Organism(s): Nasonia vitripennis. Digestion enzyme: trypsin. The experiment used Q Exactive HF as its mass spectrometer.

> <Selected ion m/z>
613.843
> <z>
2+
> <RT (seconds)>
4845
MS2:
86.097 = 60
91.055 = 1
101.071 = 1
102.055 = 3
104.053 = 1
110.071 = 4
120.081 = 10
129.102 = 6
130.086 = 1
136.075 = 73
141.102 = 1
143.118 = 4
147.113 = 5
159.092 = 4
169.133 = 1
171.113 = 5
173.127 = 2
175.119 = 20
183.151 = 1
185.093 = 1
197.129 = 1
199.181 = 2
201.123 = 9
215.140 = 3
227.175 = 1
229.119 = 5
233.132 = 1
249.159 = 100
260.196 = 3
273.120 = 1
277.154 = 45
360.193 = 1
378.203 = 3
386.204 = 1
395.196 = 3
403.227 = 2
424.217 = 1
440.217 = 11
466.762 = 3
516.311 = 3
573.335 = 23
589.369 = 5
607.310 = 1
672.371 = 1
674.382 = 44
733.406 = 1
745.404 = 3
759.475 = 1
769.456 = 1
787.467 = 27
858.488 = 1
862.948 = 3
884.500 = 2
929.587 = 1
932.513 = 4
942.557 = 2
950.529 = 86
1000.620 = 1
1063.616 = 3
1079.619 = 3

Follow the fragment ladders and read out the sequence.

The neutral mass calculated from the precursor m/z 613.843 and charge 2+ is 1225.671 Da.

y ladder as read from the C-terminus, with water plus a proton (19.018) as the base:
y1 175.119: +156.101 = R
y3 403.227: +228.108 = possibly D + L/I, or E + V, or M + P
y4 516.311: +113.084 = L/I
y5 573.335: +57.024 = G
y6 674.382: +101.047 = T
y7 787.467: +113.085 = L/I
y8 950.529: +163.062 = Y
y9 1063.616: +113.087 = L/I
Step from the last y ion to MH+: 163.06 = Y

Beginning at a proton (1.007), read the b ions from the N-terminus:
b2 277.154: +276.147 = possibly L/I + Y
b3 440.217: +163.063 = Y

Together the steps give YLYLTGL<228.108>R, with each open stretch written as its mass. Each L may be isoleucine.

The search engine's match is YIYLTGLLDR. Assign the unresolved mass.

- LD: calculated 228.111, observed 228.108
Its calculated mass is 1225.671 Da, and the precursor gives 1225.671.

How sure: high
Peak annotations:
- 86.097: Imm-L/I
- 136.075: Imm-Y
- 143.118: internal GL-CO
- 171.113: internal GL
- 175.119: y1
- 197.129: internal LT-H2O
- 199.181: internal LL-CO
- 201.123: internal LD-CO
- 215.140: internal LT
- 227.175: internal LL
- 229.119: internal LD
- 249.159: a2
- 273.120: y2-NH3
- 277.154: b2
- 360.193: internal YLT-H2O
- 378.203: internal YLT
- 386.204: y3-NH3
- 403.227: y3
- 440.217: b3
- 466.762: y8-H2O^2
- 516.311: y4
- 573.335: y5
- 674.382: y6
- 769.456: y7-H2O
- 787.467: y7
- 932.513: y8-H2O
- 950.529: y8
- 1063.616: y9